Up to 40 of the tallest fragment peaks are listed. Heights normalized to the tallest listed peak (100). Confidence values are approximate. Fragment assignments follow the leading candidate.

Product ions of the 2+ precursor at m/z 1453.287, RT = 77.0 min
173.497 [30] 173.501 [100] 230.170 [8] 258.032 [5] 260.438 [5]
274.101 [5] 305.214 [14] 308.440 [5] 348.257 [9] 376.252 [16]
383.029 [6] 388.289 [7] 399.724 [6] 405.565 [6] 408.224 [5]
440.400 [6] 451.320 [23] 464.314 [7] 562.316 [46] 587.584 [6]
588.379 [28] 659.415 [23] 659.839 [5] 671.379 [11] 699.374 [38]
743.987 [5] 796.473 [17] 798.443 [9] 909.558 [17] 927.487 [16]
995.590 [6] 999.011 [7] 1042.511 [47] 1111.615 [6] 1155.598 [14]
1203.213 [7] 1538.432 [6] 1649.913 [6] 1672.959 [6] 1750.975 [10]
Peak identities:
451.320,y1
588.379,y2
659.415,y3
796.473,y4
909.558,y5
1111.615,y7
1750.975,y14
376.252,b1
562.316,b3
699.374,b4
798.443,b5
927.487,b6
1042.511,b7
1155.598,b8
999.011,b17^2
348.257,a1
671.379,a4
305.214,cleaved tag
Match: (tmtpro)-AADHVEDLPGALSTLSDLHAHK(tmtpro), 99%
Mods: a TMTpro tag on the N-terminus and a TMTpro tag on K22
Calculated monoisotopic mass: 2904.5591 Da
Explained intensity: 58%
Bonds covered: 13 of 21
Measured neutral mass: 2904.559 Da
Order taken from the database: A2-D3, P9-L15, S16-D17

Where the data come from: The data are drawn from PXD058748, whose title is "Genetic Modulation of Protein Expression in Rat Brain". In terms of species, the sample is from Rattus norvegicus. Sample conditions: material: whole brain. Digestion was done with trypsin. Fragmentation: HCD; instrument: Orbitrap Fusion.